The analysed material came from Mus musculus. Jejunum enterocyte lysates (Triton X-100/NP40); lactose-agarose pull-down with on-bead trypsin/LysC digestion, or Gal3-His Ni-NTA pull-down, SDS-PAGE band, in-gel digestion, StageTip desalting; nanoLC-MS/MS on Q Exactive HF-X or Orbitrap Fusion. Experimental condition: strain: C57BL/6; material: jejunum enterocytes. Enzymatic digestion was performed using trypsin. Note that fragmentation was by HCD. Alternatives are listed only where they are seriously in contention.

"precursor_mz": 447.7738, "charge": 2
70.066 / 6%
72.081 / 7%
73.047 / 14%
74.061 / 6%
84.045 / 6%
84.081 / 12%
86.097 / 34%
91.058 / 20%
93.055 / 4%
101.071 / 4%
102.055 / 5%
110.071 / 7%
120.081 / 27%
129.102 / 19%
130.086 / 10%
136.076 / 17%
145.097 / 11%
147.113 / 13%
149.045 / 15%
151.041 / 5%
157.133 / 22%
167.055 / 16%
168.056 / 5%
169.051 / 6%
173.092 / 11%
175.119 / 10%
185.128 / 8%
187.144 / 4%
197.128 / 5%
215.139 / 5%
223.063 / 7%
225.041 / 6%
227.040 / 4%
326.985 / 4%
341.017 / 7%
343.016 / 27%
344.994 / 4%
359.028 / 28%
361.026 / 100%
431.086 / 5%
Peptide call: ALELAHLK
Conf.: 0.80
Next best: something else - 0.20
Observed mass: 893.533 Da
Peak annotations: 147.113 = y1; 185.128 = b2; 129.102 = y1-H2O; 130.086 = y1-NH3; 157.133 = a2; 84.045 = E-H2O immonium; 84.081 = K-NH3 immonium; 86.097 = L/I immonium; 102.055 = E immonium; 110.071 = H immonium